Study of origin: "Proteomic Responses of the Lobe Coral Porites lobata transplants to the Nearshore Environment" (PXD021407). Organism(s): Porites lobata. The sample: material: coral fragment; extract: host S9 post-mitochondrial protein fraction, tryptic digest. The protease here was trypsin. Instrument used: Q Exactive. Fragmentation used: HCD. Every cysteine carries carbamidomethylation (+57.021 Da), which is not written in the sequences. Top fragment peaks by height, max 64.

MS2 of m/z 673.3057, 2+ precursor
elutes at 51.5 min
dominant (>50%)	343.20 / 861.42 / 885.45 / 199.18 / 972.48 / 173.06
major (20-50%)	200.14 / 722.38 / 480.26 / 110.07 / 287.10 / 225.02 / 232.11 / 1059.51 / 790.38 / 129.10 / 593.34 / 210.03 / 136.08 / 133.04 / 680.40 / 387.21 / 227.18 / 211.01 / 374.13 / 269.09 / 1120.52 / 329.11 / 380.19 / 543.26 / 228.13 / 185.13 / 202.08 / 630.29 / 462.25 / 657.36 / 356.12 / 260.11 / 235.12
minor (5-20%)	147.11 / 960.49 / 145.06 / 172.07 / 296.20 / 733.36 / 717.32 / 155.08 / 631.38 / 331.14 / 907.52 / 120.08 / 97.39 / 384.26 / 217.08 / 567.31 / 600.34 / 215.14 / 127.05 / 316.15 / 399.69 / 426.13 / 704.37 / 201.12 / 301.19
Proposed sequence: DGNSSYEIHPGGL (99%)
Molecular formula: C57H84N16O22; Precursor mass error: +1.7 ppm; Backbone bonds with an ion: 8 of 12; Protein's organism: Porites lobata; Precursor neutral mass: 1344.597 Da
Peak assignments: 110.07 immonium H, 136.08 immonium Y, 145.06 a2, 173.06 b2, 228.13 y3-H2O, 269.09 b3-H2O, 287.10 b3, 343.20 y4, 356.12 b4-H2O, 374.13 b4, 380.19 internal EIH, 480.26 y5, 543.26 internal YEIH, 593.34 y6, 704.37 y7-H2O, 722.38 y7, 885.45 y8, 972.48 y9, 1059.51 y10